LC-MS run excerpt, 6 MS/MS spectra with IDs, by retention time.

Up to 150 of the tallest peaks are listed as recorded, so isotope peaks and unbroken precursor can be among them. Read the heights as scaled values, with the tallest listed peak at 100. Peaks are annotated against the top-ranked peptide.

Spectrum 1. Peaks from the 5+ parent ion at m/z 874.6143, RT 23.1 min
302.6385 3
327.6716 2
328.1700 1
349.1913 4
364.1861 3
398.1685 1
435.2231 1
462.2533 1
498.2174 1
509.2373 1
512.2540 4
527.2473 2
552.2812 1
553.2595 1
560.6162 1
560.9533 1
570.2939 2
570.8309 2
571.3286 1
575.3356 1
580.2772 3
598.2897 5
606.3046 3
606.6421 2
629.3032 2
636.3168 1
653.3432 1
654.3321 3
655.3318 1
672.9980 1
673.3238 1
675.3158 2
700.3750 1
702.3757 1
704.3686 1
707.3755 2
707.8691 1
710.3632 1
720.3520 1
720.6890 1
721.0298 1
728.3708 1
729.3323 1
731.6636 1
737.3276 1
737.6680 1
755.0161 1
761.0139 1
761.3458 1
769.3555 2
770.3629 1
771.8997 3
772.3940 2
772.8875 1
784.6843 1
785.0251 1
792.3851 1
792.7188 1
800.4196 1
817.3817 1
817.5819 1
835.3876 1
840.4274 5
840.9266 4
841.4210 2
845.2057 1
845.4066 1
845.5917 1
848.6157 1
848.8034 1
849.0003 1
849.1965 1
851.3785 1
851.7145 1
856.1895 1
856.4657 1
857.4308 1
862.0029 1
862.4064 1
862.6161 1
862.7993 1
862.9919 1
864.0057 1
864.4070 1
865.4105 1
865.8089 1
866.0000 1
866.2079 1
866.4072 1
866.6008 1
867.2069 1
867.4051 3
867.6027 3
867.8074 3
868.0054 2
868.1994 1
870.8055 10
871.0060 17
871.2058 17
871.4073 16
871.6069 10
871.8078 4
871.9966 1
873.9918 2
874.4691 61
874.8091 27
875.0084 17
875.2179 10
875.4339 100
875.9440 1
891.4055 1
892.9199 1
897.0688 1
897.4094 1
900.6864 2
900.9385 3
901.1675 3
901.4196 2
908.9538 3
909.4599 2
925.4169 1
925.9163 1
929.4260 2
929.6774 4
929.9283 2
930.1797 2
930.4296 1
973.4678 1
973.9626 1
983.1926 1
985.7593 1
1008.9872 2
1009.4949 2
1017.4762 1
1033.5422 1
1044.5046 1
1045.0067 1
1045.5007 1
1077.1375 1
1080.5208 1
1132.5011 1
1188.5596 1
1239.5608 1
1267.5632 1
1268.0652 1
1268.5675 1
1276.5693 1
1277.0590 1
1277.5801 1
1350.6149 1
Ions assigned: 800.42 (y7) | 570.83 (y10 2+) | 707.38 (y13 2+) | 771.90 (y14 2+) | 840.43 (y15 2+) | 560.62 (y15 3+) | 908.95 (y16 2+) | 606.30 (y16 3+) | 973.47 (y17 2+) | 1008.99 (y18 2+) | 673.00 (y18 3+) | 1044.50 (y19 2+) | 720.35 (y20 3+) | 792.39 (y22 3+) | 835.39 (y23 3+) | 817.38 (y37 5+) | 654.33 (b5) | 327.67 (b5 2+) | 769.36 (b6) | 737.33 (b19 3+) | 761.01 (b20 3+) | 784.68 (b21 3+) | 1276.57 (b23 2+) | 851.38 (b23 3+) | 897.07 (b24 3+) | 985.76 (b26 3+) | 636.32 (b5-H2O) | 1132.50 (b20-NH3 2+) | 1267.56 (b23-H2O 2+) | 870.81 (precursor-H2O 5+) | 871.01 (precursor-NH3 5+) | 328.17 (b5 2+ iso1) | 560.95 (y15 3+ iso1) | 571.33 (y10 2+ iso1) | 606.64 (y16 3+ iso1) | 655.33 (b5 iso1) | 720.69 (y20 3+ iso1) | 721.03 (y20 3+ iso2) | 737.67 (b19 3+ iso1) | 761.35 (b20 3+ iso1) | 770.36 (b6 iso1) | 785.03 (b21 3+ iso1) | 792.72 (y22 3+ iso1) | 817.58 (y37 5+ iso1) | 840.93 (y15 2+ iso1) | 841.42 (y15 2+ iso2) | 851.71 (b23 3+ iso1) | 871.21 (precursor-NH3 5+ iso1) | 871.41 (precursor-NH3 5+ iso2) | 871.61 (precursor-NH3 5+ iso3) | 897.41 (b24 3+ iso1) | 909.46 (y16 2+ iso1) | 973.96 (y17 2+ iso1) | 1009.49 (y18 2+ iso1) | 1045.01 (y19 2+ iso1) | 1045.50 (y19 2+ iso2) | 1268.07 (b23-H2O 2+ iso1) | 1268.57 (b23-H2O 2+ iso2)
Best match: ERRPN[Deamidated]DVGEREAEEPVESEAAAEHHESGEAIRPAEVTQR as its M+1 isotope, 0.90

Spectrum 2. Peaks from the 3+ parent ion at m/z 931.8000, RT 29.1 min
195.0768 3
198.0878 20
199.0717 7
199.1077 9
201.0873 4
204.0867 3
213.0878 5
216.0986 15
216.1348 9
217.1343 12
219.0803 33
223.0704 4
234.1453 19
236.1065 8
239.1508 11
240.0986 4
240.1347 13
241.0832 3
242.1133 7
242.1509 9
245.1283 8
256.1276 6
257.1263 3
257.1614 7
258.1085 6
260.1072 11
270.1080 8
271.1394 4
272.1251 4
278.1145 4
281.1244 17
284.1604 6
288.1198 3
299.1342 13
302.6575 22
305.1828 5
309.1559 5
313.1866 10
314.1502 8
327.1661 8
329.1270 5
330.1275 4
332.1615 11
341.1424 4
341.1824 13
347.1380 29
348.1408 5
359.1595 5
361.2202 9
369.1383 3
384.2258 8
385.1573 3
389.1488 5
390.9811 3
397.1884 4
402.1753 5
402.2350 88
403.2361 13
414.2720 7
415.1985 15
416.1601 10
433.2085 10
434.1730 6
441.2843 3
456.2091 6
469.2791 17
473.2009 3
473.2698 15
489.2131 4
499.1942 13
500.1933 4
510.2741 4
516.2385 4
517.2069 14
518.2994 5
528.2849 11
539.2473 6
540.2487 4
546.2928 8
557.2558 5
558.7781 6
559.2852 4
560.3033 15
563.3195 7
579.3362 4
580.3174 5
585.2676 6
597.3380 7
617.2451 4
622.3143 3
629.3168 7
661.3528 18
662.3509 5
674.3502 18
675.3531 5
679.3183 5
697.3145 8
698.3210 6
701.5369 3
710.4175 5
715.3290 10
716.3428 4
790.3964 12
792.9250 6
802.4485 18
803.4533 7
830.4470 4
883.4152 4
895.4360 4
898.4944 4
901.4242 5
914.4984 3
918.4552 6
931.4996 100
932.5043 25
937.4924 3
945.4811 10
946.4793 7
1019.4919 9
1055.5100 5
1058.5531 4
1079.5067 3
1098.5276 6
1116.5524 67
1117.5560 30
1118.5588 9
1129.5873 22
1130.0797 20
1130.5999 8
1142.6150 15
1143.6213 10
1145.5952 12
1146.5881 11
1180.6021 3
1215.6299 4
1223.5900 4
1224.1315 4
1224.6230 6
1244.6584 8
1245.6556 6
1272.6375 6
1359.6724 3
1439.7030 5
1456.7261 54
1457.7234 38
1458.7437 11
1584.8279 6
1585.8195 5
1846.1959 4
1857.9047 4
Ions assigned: 234.15 (y2) | 305.18 (y3) | 402.24 (y4) | 473.27 (y5) | 560.30 (y6) | 661.35 (y7) | 790.40 (y8) | 918.46 (y9) | 1019.49 (y10) | 1116.55 (y11) | 558.78 (y11 2+) | 1215.63 (y12) | 1272.64 (y13) | 1359.67 (y14) | 1456.73 (y15) | 1584.83 (y16) | 792.93 (y16 2+) | 1129.59 (y22 2+) | 219.08 (b2) | 347.14 (b3) | 434.17 (b4) | 216.13 (y2-H2O) | 384.23 (y4-H2O) | 901.42 (y9-NH3) | 1439.70 (y15-NH3) | 329.13 (b3-H2O) | 416.16 (b4-H2O) | 517.21 (b5-H2O) | 1857.90 (b18-NH3) | 198.09 (internal QS-H2O) | 199.11 (internal TP) | 216.10 (internal QS) | 217.13 (internal PF-CO) | 240.10 (internal QE-H2O) | 240.13 (internal APA) | 242.11 (internal PSG) | 242.15 (internal LQ) | 245.13 (internal PF) | 256.13 (internal SAP) | 257.16 (internal QK) | 258.11 (internal QE) | 260.11 (internal MQ) | 309.16 (internal PTQ-H2O) | 313.19 (internal KPS) | 314.15 (internal PFS-H2O) | 327.17 (internal PTQ) | 332.16 (internal PFS) | 341.18 (internal PSGV) | 359.16 (internal TQE) | 433.21 (internal STPF) | 456.21 (internal PTQE) | 546.29 (internal PFSTL) | 557.26 (internal PTQET) | 674.35 (internal PFSTLQ) | 348.14 (b3 iso1) | 403.24 (y4 iso1) | 559.29 (y11 2+ iso1) | 662.35 (y7 iso1) | 675.35 (internal PFSTLQ iso1) | 1117.56 (y11 iso1) | 1118.56 (y11 iso2) | 1130.08 (y22 2+ iso1) | 1457.72 (y15 iso1) | 1585.82 (y16 iso1)
Best match: SMQSTPFSTLQKPSGVPTQETSAPASK as its M+1 isotope, 0.99

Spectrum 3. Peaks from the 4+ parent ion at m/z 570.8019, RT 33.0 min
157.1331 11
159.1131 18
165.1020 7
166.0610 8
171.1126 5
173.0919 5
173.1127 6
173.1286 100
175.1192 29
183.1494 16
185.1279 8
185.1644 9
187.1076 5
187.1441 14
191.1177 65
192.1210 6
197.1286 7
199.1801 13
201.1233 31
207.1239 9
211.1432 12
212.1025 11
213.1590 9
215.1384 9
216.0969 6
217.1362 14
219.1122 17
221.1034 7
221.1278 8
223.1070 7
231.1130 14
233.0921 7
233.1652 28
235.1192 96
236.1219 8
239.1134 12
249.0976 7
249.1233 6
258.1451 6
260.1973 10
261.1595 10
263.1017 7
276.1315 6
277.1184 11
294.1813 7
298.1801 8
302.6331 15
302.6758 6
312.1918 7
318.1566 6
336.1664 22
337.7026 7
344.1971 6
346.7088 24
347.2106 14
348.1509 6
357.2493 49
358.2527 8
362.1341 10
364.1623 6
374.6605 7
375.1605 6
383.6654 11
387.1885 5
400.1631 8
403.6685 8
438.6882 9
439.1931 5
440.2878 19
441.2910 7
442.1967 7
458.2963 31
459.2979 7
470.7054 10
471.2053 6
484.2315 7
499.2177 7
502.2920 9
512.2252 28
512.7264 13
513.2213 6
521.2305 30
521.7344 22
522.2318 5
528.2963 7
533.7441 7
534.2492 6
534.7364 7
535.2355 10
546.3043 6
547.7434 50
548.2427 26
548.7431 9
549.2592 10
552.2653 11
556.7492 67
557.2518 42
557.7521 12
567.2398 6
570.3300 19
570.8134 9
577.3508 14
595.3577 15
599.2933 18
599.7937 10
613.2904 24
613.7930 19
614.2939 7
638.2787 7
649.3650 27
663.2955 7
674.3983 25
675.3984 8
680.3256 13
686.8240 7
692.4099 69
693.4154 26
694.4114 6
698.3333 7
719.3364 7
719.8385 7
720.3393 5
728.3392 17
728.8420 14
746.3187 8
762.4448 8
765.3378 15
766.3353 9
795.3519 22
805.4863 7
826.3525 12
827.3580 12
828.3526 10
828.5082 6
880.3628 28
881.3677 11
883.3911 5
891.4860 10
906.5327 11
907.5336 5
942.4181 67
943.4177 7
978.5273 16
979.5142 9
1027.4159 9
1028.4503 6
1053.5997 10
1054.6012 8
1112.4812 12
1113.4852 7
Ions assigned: 260.20 (y2) | 357.25 (y3) | 458.30 (y4) | 595.36 (y5) | 298.18 (y5 2+) | 692.41 (y6) | 346.71 (y6 2+) | 805.49 (y7) | 906.53 (y8) | 1053.60 (y9) | 219.11 (b2) | 484.23 (b4) | 746.32 (b6) | 883.39 (b7) | 442.20 (b7 2+) | 470.71 (b8 2+) | 521.23 (b9 2+) | 1112.48 (b10) | 556.75 (b10 2+) | 613.29 (b11 2+) | 686.82 (b12 2+) | 440.29 (y4-H2O) | 577.35 (y5-H2O) | 674.40 (y6-H2O) | 337.70 (y6-H2O 2+) | 512.23 (b9-H2O 2+) | 547.74 (b10-H2O 2+) | 728.34 (b13-H2O 2+) | 191.12 (a2) | 294.18 (internal TLP-H2O) | 312.19 (internal TLP) | 318.16 (internal PHT-H2O) | 336.17 (internal PHT) | 400.16 (internal HFD) | 546.30 (internal PHTPI) | 192.12 (a2 iso1) | 347.21 (y6 2+ iso1) | 358.25 (y3 iso1) | 441.29 (y4-H2O iso1) | 459.30 (y4 iso1) | 471.21 (b8 2+ iso1) | 512.73 (b9-H2O 2+ iso1) | 521.73 (b9 2+ iso1) | 522.23 (b9 2+ iso2) | 548.24 (b10-H2O 2+ iso1) | 548.74 (b10-H2O 2+ iso2) | 557.25 (b10 2+ iso1) | 557.75 (b10 2+ iso2) | 613.79 (b11 2+ iso1) | 614.29 (b11 2+ iso2) | 675.40 (y6-H2O iso1) | 693.42 (y6 iso1) | 728.84 (b13-H2O 2+ iso1) | 907.53 (y8 iso1) | 1054.60 (y9 iso1) | 1113.49 (b10 iso1)
Best match: AFQHFDHGTAIFTLPHTPIK as its M+2 isotope, 0.99

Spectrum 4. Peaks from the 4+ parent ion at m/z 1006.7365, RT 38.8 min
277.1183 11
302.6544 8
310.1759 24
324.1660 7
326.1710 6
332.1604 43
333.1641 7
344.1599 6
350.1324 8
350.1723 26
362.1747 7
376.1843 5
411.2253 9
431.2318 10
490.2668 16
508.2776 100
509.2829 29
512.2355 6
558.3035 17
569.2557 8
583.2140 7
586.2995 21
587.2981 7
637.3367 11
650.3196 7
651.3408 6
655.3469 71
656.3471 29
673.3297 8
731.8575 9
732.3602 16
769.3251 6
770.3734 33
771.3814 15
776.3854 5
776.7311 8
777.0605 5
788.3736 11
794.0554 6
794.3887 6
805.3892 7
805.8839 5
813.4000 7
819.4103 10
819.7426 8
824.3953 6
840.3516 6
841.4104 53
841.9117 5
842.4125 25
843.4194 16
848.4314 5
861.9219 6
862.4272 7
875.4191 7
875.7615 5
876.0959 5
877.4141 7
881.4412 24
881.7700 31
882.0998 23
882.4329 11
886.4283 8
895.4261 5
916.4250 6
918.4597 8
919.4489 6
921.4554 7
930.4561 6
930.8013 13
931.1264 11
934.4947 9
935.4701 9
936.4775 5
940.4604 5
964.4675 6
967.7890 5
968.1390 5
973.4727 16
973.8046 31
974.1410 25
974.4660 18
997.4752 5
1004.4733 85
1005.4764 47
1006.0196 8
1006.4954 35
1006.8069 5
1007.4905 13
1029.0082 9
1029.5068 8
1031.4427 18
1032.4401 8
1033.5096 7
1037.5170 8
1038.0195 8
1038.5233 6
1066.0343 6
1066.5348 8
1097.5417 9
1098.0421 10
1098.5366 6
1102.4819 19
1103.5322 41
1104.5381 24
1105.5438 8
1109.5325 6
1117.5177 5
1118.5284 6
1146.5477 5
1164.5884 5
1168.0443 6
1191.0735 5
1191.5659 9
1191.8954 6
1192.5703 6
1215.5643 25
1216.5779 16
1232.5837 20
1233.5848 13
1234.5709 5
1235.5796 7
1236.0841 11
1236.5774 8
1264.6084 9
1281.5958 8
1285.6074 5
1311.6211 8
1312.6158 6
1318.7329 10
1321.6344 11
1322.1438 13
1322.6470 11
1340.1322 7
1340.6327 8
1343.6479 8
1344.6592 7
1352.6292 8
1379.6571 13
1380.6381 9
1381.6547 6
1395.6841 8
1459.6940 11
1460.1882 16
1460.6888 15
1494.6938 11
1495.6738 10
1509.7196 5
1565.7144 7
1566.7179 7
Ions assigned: 310.18 (y2) | 411.23 (y3) | 508.28 (y4) | 655.35 (y5) | 770.37 (y6) | 841.41 (y7) | 1004.47 (y8) | 1103.53 (y9) | 1232.58 (y10) | 1379.66 (y11) | 1494.69 (y12) | 1565.71 (y13) | 1191.57 (y31 3+) | 940.46 (y33 4+) | 350.17 (b3) | 586.30 (b5) | 673.33 (b6) | 916.43 (b8) | 1031.44 (b9) | 1102.48 (b10) | 1215.56 (b11) | 1343.65 (b12) | 805.39 (b14 2+) | 861.92 (b15 2+) | 918.46 (b16 2+) | 1037.52 (b18 2+) | 1066.03 (b19 2+) | 776.39 (b21 3+) | 819.41 (b22 3+) | 1321.63 (b24 2+) | 881.44 (b24 3+) | 930.46 (b25 3+) | 1459.69 (b26 2+) | 973.47 (b26 3+) | 490.27 (y4-H2O) | 637.34 (y5-H2O) | 824.40 (y7-NH3) | 332.16 (b3-H2O) | 431.23 (b4-H2O) | 731.86 (b13-H2O 2+) | 732.36 (b13-NH3 2+) | 1029.01 (b18-NH3 2+) | 558.30 (a5) | 277.12 (internal FE) | 324.17 (internal SVH) | 326.17 (internal PVE) | 350.13 (internal YAD) | 376.18 (internal FEV) | 512.24 (internal PVEAD) | 333.16 (b3-H2O iso1) | 509.28 (y4 iso1) | 587.30 (b5 iso1) | 656.35 (y5 iso1) | 771.38 (y6 iso1) | 805.88 (b14 2+ iso1) | 819.74 (b22 3+ iso1) | 842.41 (y7 iso1) | 843.42 (y7 iso2) | 862.43 (b15 2+ iso1) | 881.77 (b24 3+ iso1) | 882.10 (b24 3+ iso2) | 882.43 (b24 3+ iso3) | 973.80 (b26 3+ iso1) | 974.14 (b26 3+ iso2) | 1005.48 (y8 iso1) | 1029.51 (b18-NH3 2+ iso1) | 1032.44 (b9 iso1) | 1038.02 (b18 2+ iso1) | 1038.52 (b18 2+ iso2) | 1066.53 (b19 2+ iso1) | 1104.54 (y9 iso1) | 1105.54 (y9 iso2) | 1191.90 (y31 3+ iso1) | 1216.58 (b11 iso1) | 1233.58 (y10 iso1) | 1322.14 (b24 2+ iso1) | 1322.65 (b24 2+ iso2) | 1344.66 (b12 iso1) | 1460.19 (b26 2+ iso1) | 1460.69 (b26 2+ iso2) | 1566.72 (y13 iso1)
Best match: VYSVHSNEDAIKHELITHGPVEADFEVYADFPTYK as its M+3 isotope, 0.99

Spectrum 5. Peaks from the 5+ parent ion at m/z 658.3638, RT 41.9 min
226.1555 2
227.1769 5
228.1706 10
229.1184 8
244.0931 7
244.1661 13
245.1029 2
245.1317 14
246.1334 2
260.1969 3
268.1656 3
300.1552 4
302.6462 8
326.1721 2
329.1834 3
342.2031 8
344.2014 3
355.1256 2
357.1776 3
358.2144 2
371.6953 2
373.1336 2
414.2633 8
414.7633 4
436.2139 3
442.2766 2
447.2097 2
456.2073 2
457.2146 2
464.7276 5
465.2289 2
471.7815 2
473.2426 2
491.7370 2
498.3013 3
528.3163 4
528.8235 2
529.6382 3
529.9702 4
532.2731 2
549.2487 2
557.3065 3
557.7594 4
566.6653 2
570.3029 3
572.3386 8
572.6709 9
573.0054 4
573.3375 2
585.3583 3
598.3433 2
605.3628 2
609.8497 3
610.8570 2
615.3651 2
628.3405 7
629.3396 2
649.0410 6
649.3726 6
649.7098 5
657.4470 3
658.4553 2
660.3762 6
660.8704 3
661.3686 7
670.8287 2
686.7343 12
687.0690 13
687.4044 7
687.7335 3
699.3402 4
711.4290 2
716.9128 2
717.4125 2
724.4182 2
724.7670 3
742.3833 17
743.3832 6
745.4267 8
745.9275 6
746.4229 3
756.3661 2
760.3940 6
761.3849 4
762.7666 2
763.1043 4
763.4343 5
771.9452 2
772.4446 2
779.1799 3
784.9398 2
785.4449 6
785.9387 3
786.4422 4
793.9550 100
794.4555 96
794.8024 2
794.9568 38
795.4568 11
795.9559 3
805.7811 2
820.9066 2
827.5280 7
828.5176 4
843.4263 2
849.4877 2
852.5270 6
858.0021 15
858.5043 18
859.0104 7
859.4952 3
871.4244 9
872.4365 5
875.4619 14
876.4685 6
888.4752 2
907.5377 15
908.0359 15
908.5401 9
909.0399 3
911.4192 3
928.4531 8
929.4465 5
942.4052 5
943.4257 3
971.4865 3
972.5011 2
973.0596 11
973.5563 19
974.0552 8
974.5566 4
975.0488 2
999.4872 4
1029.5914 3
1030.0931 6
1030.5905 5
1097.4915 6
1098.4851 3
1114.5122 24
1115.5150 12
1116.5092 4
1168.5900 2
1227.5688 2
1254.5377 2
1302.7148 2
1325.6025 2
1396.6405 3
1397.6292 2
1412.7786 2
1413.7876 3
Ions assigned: 615.37 (y5) | 827.53 (y7) | 414.26 (y7 2+) | 471.78 (y8 2+) | 528.32 (y9 2+) | 609.85 (y10 2+) | 660.38 (y11 2+) | 716.91 (y12 2+) | 745.43 (y13 2+) | 793.96 (y14 2+) | 529.64 (y14 3+) | 858.00 (y15 2+) | 572.34 (y15 3+) | 907.54 (y16 2+) | 605.36 (y16 3+) | 973.06 (y17 2+) | 649.04 (y17 3+) | 1029.59 (y18 2+) | 686.73 (y18 3+) | 724.42 (y19 3+) | 762.77 (y20 3+) | 442.28 (b4) | 557.31 (b5) | 628.34 (b6) | 742.38 (b7) | 371.70 (b7 2+) | 871.42 (b8) | 436.21 (b8 2+) | 928.45 (b9) | 464.73 (b9 2+) | 999.49 (b10) | 1114.51 (b11) | 557.76 (b11 2+) | 598.34 (y5-NH3) | 711.43 (y6-NH3) | 1302.71 (y11-NH3) | 784.94 (y14-H2O 2+) | 785.44 (y14-NH3 2+) | 849.49 (y15-NH3 2+) | 268.17 (b3-H2O) | 911.42 (b9-NH3) | 456.21 (b9-NH3 2+) | 491.74 (b10-NH3 2+) | 1097.49 (b11-NH3) | 549.25 (b11-NH3 2+) | 843.43 (a8) | 971.49 (a10) | 226.16 (internal KP) | 227.18 (internal II) | 228.17 (internal VK) | 229.12 (internal DI) | 244.09 (internal NE) | 245.13 (internal IM) | 300.16 (internal ADI) | 342.20 (internal DII) | 344.20 (internal IMV) | 357.18 (internal GADI) | 358.21 (internal IIM) | 373.13 (internal EGAD) | 457.21 (internal RDAN) | 473.24 (internal DIIM) | 532.27 (internal PGITY) | 246.13 (internal IM iso1) | 414.76 (y7 2+ iso1) | 465.23 (b9 2+ iso1) | 529.97 (y14 3+ iso1) | 572.67 (y15 3+ iso1) | 573.01 (y15 3+ iso2) | 573.34 (y15 3+ iso3) | 629.34 (b6 iso1) | 649.37 (y17 3+ iso1) | 649.71 (y17 3+ iso2) | 687.07 (y18 3+ iso1) | 687.40 (y18 3+ iso2) | 687.73 (y18 3+ iso3) | 717.41 (y12 2+ iso1) | 743.38 (b7 iso1) | 745.93 (y13 2+ iso1) | 746.42 (y13 2+ iso2) | 763.10 (y20 3+ iso1) | 763.43 (y20 3+ iso2) | 794.46 (y14 2+ iso1) | 794.96 (y14 2+ iso2) | 795.46 (y14 2+ iso3) | 858.50 (y15 2+ iso1) | 859.01 (y15 2+ iso2) | 908.04 (y16 2+ iso1) | 908.54 (y16 2+ iso2) | 909.04 (y16 2+ iso3) | 973.56 (y17 2+ iso1) | 974.06 (y17 2+ iso2) | 974.56 (y17 2+ iso3) | 1030.09 (y18 2+ iso1) | 1030.59 (y18 2+ iso2) | 1098.49 (b11-NH3 iso1) | 1115.52 (b11 iso1) | 1116.51 (b11 iso2)
Best match: TAIRDANEGADIIMVKPGITYLDVIANVRR as its M+3 isotope, 0.99

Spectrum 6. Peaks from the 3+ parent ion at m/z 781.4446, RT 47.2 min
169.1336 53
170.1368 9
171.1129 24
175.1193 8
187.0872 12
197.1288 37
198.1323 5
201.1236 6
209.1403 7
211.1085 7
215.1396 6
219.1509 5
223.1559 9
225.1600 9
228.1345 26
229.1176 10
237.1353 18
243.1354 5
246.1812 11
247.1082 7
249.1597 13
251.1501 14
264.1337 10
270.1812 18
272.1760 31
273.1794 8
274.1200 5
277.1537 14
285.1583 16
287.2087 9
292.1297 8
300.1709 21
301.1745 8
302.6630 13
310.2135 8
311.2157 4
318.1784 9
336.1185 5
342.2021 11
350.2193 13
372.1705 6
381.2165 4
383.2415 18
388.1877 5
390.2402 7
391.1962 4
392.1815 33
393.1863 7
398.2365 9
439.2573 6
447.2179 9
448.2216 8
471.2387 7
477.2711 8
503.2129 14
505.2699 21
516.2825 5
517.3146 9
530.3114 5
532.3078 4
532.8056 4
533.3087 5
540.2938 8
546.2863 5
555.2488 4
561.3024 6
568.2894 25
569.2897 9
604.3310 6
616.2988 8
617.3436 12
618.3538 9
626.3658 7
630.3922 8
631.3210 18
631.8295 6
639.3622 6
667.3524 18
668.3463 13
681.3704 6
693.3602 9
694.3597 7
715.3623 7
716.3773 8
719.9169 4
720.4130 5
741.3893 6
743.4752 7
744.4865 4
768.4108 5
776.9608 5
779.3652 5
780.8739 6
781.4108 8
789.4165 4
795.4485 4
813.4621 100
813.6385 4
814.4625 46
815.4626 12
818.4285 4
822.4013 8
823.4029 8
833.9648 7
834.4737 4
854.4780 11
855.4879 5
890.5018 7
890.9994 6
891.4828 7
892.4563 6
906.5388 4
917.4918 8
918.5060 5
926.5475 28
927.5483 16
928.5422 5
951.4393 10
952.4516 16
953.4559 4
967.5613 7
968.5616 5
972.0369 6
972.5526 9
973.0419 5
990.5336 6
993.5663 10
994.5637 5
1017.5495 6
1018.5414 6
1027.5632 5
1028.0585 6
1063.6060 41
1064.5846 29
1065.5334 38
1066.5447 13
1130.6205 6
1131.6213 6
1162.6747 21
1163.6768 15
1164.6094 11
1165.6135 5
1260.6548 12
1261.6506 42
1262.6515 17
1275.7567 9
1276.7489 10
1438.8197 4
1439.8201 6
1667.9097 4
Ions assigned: 246.18 (y2) | 383.24 (y3) | 530.31 (y4) | 617.34 (y5) | 813.46 (y7) | 926.55 (y8) | 1063.61 (y9) | 532.31 (y9 2+) | 1162.67 (y10) | 1275.76 (y11) | 1438.82 (y12) | 719.92 (y12 2+) | 833.96 (y14 2+) | 890.50 (y15 2+) | 972.04 (y16 2+) | 171.11 (b2) | 270.18 (b3) | 398.24 (b4) | 561.30 (b5) | 789.42 (b7) | 300.17 (y5-H2O 2+) | 795.45 (y7-H2O) | 1027.56 (y17-NH3 2+) | 381.22 (b4-NH3) | 533.31 (a5) | 285.16 (internal GVQ) | 310.21 (internal LPV) | 342.20 (internal LDL) | 350.22 (internal LVH) | 390.24 (internal LYL) | 391.20 (internal VQY) | 392.18 (internal YLD) | 448.22 (internal GVQY) | 471.24 (internal VSFH) | 568.29 (internal PVSFH) | 667.35 (internal PVSFHV) | 393.19 (internal YLD iso1) | 532.81 (y9 2+ iso1) | 569.29 (internal PVSFH iso1) | 720.41 (y12 2+ iso1) | 814.46 (y7 iso1) | 815.46 (y7 iso2) | 834.47 (y14 2+ iso1) | 891.00 (y15 2+ iso1) | 927.55 (y8 iso1) | 1028.06 (y17-NH3 2+ iso1) | 1163.68 (y10 iso1) | 1276.75 (y11 iso1) | 1439.82 (y12 iso1)
Best match: LGVQYLDLYLVHLPVSFHVK as its M+2 isotope, 0.99

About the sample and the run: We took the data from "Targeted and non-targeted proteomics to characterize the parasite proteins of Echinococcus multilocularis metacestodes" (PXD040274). Sample from Echinococcus multilocularis. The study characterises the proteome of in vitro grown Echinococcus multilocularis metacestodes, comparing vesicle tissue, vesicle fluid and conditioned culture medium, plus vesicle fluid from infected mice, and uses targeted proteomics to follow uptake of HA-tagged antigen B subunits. The sample: material: metacestode vesicle tissue; method: nanoLC C18, Q Exactive, data-dependent label-free. The protease here was trypsin. Fragmentation: HCD.